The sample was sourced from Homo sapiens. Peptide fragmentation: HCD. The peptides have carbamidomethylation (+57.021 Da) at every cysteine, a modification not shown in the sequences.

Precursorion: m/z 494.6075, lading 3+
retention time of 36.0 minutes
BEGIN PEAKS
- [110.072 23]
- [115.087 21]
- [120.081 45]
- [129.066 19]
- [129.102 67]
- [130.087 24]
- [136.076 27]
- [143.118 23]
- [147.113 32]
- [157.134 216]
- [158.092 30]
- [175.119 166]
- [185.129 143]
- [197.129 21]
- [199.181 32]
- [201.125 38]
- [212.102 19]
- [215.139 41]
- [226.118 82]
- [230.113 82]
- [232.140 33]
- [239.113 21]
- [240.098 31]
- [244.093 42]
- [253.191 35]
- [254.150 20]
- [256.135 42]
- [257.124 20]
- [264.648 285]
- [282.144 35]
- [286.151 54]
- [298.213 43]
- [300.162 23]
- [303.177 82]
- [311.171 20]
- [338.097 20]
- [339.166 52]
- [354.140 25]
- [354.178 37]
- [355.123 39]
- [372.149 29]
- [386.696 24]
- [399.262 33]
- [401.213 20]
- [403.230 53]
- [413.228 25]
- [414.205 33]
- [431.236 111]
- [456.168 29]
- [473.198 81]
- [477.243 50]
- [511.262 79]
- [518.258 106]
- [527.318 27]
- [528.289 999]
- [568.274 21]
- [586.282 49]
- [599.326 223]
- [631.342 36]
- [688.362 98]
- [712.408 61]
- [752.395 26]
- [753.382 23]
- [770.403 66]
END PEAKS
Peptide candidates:
#1 ALITQQDLAPQQR | firm
Chemical formula: C63H108N20O21
Calculated mass: 1480.7998 Da
Intensity explained: 73%
Bonds covered: 10 of 12
Residues whose order the peaks leave open: A1-L2, Q6-D7
Annotation:
157.134  a2
158.092  y1-NH3
175.119  y1
185.129  b2
197.129  internal IT-H2O
212.102  internal TQ-H2O
215.139  internal IT
226.118  internal PQ
230.113  internal TQ
244.093  internal QD
256.135  y4-NH3++
257.124  internal QQ
264.648  y4++
286.151  y2-NH3
298.213  b3
303.177  y2
354.178  internal PQQ
372.149  internal QQD
399.262  b4
413.228  y3-H2O
414.205  y3-NH3
431.236  y3
473.198  internal TQQD
511.262  y4-NH3
527.318  b5
528.289  y4
599.326  y5
712.408  y6
752.395  b7-H2O
753.382  b7-NH3
770.403  b7